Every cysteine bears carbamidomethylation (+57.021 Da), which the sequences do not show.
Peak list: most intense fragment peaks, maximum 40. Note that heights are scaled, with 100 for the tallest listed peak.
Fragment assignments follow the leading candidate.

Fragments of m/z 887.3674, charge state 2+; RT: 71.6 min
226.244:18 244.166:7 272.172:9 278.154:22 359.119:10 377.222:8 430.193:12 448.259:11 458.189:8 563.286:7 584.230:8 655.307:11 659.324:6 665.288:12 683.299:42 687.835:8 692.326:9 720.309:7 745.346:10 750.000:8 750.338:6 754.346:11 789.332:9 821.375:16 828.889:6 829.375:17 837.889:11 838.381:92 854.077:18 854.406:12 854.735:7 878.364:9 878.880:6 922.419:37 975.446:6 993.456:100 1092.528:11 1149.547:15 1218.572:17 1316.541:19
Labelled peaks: y2 (278.154) | y3 (377.222) | y4 (448.259) | y5 (563.286) | y6 (692.326) | y7 (821.375) | y8 (922.419) | y9 (993.456) | y10 (1092.528) | y11 (1149.547) | y12 (1316.541) | b4 (359.119) | b5 (458.189) | y9-18 (975.446) | y12-98 (1218.572) | y13-98^2 (659.324) | y14-98^2 (687.835) | y15-98^2 (745.346) | b7-98 (584.230) | b8-98 (683.299) | a5 (430.193) | precursor-98^2 (838.381) | precursor-18^2 (878.364)
Peptide: ADDGVS[Phospho]GVATEEDAVMK
Probability correct: 0.99
Mods: phosphorylation on S6
Chemical formula: C68H113N18O33PS
Calculated mass: 1772.7176 Da
Explained intensity: 73%
Bond coverage: 12 of 16
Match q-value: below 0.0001

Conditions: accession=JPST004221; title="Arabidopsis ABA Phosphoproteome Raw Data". Sample from Arabidopsis thaliana. Conditions of this sample: strain: Col-0; genotype: wild type; material: root; treatment: abscisic acid (ABA); dose: 50 µM; time: 0 min; extract: phosphopeptide enrichment (HAMMOC). Protease: trypsin. How were the spectra acquired? On Q Exactive, using HCD.